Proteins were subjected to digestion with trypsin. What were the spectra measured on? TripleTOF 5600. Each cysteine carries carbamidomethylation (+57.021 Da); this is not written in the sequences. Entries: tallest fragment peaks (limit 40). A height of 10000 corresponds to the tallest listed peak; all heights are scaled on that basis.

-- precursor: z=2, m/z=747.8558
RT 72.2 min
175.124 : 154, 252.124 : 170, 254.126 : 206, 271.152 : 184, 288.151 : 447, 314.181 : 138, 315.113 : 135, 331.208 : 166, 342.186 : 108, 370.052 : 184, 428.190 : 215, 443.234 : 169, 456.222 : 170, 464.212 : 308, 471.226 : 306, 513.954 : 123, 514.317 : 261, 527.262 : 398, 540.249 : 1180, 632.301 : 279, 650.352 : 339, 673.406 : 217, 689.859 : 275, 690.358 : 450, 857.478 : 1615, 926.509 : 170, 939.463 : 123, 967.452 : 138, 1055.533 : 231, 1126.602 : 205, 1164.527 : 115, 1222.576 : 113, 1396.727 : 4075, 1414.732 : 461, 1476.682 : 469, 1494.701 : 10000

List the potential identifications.
NRAES[Phospho]PSGSVVVGR (very strong, 99%)

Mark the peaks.
254.126 is b2-NH3+ | 271.152 is b2+ | 314.181 is y3-NH3+ | 331.208 is y3+ | 342.186 is b3+ | 443.234 is a4+ | 471.226 is b4+ | 540.249 is b5-H3PO4+ | 632.301 is b12++ | 673.406 is y7+ | 857.478 is y9+ | 926.509 is y10-H3PO4+ | 967.452 is b10-H3PO4+ | 1055.533 is y11-H3PO4+ | 1126.602 is y12-H3PO4+ | 1164.527 is b11+ | 1494.701 is prec+

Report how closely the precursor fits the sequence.
By calculation the m/z is 747.8567, which means an error of -1.2 ppm.

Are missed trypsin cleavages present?
1: after R2.

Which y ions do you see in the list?
y3, y7 and y9.